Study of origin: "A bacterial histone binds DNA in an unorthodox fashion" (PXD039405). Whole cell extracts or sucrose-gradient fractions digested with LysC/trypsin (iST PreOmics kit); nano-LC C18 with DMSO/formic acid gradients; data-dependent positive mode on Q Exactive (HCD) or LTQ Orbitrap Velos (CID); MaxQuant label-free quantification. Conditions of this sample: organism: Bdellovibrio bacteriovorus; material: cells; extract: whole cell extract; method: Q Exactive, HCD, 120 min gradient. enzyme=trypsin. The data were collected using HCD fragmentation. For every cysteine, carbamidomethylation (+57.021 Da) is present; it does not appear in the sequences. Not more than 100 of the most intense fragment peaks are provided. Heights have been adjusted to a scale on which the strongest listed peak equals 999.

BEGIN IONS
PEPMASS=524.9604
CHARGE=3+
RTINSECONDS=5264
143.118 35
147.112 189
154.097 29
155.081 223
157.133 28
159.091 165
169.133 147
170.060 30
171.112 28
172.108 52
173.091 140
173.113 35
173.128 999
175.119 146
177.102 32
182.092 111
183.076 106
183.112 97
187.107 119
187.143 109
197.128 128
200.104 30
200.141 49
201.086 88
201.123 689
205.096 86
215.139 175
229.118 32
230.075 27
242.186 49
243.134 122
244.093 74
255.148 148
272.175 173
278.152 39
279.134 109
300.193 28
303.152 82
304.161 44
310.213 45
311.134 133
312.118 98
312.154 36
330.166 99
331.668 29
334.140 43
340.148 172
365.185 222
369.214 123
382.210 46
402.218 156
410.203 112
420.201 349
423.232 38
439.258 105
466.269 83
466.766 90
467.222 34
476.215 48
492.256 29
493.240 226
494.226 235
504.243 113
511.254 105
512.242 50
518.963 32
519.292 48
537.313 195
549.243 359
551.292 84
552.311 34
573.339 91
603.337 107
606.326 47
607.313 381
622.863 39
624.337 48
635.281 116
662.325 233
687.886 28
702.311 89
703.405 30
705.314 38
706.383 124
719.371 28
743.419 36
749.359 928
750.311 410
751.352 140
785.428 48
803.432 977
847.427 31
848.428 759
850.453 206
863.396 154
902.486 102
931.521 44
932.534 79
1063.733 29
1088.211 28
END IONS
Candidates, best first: {"QAEVTLKPVLESMK": "99%"}
Modifications: none; Monoisotopic mass: 1571.8593 Da; Share of listed intensity explained: 30%; Bond coverage: 11 of 13; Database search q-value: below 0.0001; Species: Bdellovibrio bacteriovorus; Observed mass: 1571.859 Da; Order not shown by the fragments: Q1-A2, T5-L6
Explained peaks:
147.112 y1
172.108 a2
182.092 b2-H2O
183.076 b2-NH3
200.104 b2
278.152 y2
304.161 y5^2+
310.213 int. PVL
311.134 b3-H2O
312.118 b3-NH3
312.154 int. EVT-H2O
330.166 int. EVT
365.185 y3
402.218 y7^2+
410.203 b4-H2O
439.258 int. PVLE
466.269 y8^2+
466.766 y8^2+ 13C
476.215 y4-H2O
494.226 y4
511.254 b5-H2O
512.242 b5-NH3
518.963 prec-H2O^3+
519.292 prec-NH3^3+
573.339 y10^2+
607.313 y5
622.863 y11^2+
624.337 b6-H2O
706.383 y6
785.428 y7-H2O
803.432 y7
850.453 b8-NH3
931.521 y8
Likely interfering peptide: WLDMAEER [z=2] - y1 175.119, y4 504.243, y5 635.281, y6 750.311, y7 863.396